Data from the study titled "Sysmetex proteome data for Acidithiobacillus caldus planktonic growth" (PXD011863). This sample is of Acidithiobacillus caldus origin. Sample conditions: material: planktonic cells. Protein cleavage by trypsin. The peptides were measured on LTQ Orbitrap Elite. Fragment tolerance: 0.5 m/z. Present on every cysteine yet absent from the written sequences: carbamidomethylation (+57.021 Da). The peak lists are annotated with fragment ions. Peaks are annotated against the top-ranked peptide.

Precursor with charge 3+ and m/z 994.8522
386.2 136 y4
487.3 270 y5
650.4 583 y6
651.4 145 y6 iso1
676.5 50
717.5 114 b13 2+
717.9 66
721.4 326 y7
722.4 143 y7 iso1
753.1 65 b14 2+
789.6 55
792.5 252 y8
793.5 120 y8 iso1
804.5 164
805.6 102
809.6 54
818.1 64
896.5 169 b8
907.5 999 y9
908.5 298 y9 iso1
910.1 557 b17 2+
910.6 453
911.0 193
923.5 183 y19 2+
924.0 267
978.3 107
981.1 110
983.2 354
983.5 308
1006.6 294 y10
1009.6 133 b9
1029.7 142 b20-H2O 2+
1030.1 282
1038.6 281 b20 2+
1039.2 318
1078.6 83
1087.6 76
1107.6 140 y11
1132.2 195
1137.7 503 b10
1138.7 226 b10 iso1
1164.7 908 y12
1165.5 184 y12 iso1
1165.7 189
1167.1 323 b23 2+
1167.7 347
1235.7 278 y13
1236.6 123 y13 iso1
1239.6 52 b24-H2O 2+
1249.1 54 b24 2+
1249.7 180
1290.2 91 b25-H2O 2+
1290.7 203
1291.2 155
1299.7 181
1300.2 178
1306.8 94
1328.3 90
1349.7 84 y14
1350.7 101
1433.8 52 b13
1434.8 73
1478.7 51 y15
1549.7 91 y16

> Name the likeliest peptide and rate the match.
YGLPIRPVIQPAQAENAGTVDAAYTGPGR
Confidence: 0.99

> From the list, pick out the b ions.
b8, b9, b10, b13, b14, b17, b20, b23 and b24.

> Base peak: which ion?
For m/z 907.5, the assignment is y9: the last 9 residues (DAAYTGPGR), charge 1+.

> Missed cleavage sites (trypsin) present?
There are none.

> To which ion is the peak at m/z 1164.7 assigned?
m/z 1164.7 is labelled y12, which refers to the last 12 residues (GTVDAAYTGPGR), charge 1+.